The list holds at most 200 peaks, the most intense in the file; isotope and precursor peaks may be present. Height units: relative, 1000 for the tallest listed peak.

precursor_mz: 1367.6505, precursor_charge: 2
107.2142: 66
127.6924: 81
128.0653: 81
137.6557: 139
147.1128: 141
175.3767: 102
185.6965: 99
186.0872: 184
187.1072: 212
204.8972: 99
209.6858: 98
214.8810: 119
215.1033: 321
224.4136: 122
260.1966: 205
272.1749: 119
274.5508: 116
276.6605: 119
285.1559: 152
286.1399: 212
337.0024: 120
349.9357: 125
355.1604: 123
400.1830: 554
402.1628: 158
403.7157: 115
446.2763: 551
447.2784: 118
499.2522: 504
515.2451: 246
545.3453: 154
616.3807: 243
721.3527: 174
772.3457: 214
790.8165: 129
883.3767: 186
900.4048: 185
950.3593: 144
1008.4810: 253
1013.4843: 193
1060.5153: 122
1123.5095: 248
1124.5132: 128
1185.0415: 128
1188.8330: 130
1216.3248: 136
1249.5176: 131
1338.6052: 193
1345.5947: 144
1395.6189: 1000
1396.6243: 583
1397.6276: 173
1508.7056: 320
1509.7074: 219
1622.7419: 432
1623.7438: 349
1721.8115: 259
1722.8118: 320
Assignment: DVANVSGEQIVNIGSQDM[+31.9898]NDAVWLK
Confidence: 85%
Calculated monoisotopic mass: 2733.2916 Da; Precursor error: -1.9 ppm; Backbone bonds with an ion: 18 of 24; Neutral mass: 2733.286 Da
Explained peaks:
147.1128	y1
260.1966	y2
446.2763	y3
545.3453	y4
616.3807	y5
1008.4810	y8
1123.5095	y9
1338.6052	y11
1395.6189	y12
1508.7056	y13
1622.7419	y14
1721.8115	y15
215.1033	b2
286.1399	b3
400.1830	b4
499.2522	b5
772.3457	b8
900.4048	b9
1013.4843	b10
883.3767	b9-NH3
187.1072	a2
186.0872	AN internal
285.1559	VAN internal
402.1628	SGEQ internal
447.2784	y3 M+1
1124.5132	y9 M+1
1396.6243	y12 M+1
1397.6276	y12 M+2
1509.7074	y13 M+1
1623.7438	y14 M+1
1722.8118	y15 M+1

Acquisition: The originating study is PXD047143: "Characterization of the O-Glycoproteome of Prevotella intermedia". The sample was sourced from Prevotella intermedia ATCC 25611 = DSM 20706. Conditions of this sample: strain: ATCC 25611. The digesting enzyme was trypsin. Measured on Orbitrap Fusion Lumos.